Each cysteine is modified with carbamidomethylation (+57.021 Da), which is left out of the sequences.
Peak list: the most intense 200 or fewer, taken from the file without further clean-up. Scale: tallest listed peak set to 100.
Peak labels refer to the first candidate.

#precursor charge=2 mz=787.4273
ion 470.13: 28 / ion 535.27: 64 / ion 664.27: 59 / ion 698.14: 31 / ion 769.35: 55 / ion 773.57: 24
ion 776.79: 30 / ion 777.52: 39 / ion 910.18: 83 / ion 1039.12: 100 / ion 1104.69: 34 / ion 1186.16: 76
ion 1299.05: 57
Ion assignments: b4 = 470.13; y4 = 535.27; y5 = 664.27; b6 = 698.14; y6 = 777.52; b8 = 910.18; y9 = 1104.69
Matches:
#1 [+42.0106]-AENIDLVLEFLQK	firm, 99%
Chemical formula: C72H116N16O23 | Theoretical neutral mass: 1572.8399 Da | Mass error: +0.1 ppm | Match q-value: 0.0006 | Observed mass: 1572.840 Da | Order not fixed by the main ion series: A1-I4, D5-L6, F10-K13

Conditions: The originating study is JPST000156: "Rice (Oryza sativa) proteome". The sample was sourced from Oryza sativa. The peptides result from digestion with trypsin. The instrument was LTQ Orbitrap. Fragment masses are of low resolution, good to about 0.5 m/z.